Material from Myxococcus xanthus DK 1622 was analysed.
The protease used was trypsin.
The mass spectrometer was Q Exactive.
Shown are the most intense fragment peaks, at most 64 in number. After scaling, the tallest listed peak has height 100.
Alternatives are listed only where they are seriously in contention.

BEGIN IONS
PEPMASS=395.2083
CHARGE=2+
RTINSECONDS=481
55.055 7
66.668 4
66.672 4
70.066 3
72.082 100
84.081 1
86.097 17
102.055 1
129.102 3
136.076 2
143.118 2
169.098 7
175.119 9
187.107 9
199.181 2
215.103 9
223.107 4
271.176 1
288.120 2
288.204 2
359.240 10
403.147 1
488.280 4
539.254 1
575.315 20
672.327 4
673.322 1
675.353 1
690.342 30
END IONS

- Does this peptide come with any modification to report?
  The answer is no.

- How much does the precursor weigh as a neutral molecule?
  (m/z − 1.00728) × 2 = 788.402 Da.

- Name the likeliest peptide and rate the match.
  VDSEAIR
Estimated probability: 90%
Could also be: VDSEALR 5%
The I/L forms fit the peaks equally well.

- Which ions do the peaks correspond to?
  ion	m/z
V immonium	72.082
L/I immonium	86.097
E immonium	102.055
y1	175.119
a2	187.107
b2	215.103
y2-NH3	271.176
int SEA	288.120
y2	288.204
y3	359.240
int DSEA	403.147
y4	488.280
y5	575.315
y6-H2O	672.327
y6-NH3	673.322
y6	690.342

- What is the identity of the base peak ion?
  It is V immonium at m/z 72.082: the immonium ion of valine.

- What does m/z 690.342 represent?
  The ion observed at m/z 690.342 is y6. It represents the last 6 residues (DSEAIR), charge 1+.